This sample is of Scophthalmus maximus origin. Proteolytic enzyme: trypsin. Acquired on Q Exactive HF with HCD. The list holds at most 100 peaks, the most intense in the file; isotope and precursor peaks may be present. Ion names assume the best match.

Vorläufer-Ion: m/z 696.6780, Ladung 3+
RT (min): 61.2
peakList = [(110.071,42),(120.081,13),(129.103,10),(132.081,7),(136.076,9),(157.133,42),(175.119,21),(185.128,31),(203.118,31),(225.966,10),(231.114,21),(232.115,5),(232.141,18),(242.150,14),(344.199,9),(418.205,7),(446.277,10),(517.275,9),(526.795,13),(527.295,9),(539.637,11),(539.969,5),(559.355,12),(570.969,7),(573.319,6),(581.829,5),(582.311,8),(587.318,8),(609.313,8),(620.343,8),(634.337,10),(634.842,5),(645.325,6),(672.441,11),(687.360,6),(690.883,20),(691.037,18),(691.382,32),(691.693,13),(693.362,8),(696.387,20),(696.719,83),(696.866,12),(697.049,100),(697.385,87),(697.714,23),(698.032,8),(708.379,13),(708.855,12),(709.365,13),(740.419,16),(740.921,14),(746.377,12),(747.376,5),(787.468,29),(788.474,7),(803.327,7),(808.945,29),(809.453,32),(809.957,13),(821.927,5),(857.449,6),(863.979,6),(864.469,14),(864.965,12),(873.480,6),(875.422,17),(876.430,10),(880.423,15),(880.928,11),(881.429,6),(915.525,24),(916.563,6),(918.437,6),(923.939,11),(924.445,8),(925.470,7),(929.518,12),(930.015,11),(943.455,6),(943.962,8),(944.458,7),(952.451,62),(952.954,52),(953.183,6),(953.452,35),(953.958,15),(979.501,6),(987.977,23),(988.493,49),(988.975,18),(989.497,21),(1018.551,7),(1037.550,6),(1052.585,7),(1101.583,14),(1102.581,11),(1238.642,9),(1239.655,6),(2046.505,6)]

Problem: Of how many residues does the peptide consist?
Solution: 20 residues in total.

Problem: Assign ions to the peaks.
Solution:
* 175.119 = y1 +R
* 232.141 = y2 +G
* 418.205 = y4 +AD
* 517.275 = y5 +V
* 645.325 = y6 +Q
* 746.377 = y7 +T
* 875.422 = y8 +E
* 988.493 = y9 +I
* 1101.583 = y10 +I
* 1238.642 = y11 +H
* 693.362 = y12++ +F
* 880.423 = y16++
* 923.939 = y17++ +S
* 952.451 = y18++ +G
* 987.977 = y19++ +A
* 185.128 = b2 +LA
* 242.150 = b3 +G
* 943.455 = y18-H2O++
* 157.133 = a2
* 110.071 = imm H
* 120.081 = imm F
* 747.376 = y7 iso1
* 876.430 = y8 iso1
* 880.928 = y16++ iso1
* 881.429 = y16++ iso2
* 924.445 = y17++ iso1
* 943.962 = y18-H2O++ iso1
* 944.458 = y18-H2O++ iso2
* 952.954 = y18++ iso1
* 953.452 = y18++ iso2
* 953.958 = y18++ iso3
* 989.497 = y9 iso1
* 1102.581 = y10 iso1
* 1239.655 = y11 iso1

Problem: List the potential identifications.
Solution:
* LAGSGADMFHIIETQVADGR (almost certain, 99%)

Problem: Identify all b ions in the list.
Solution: b2 and b3.

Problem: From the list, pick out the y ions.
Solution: y1, y2, y4, y5, y6, y7, y8, y9, y10, y11, y12, y16, y17, y18 and y19.

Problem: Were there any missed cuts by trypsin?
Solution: It has none.

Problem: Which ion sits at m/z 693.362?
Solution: m/z 693.362 is y12++: the last 12 residues (FHIIETQVADGR), charge 2+.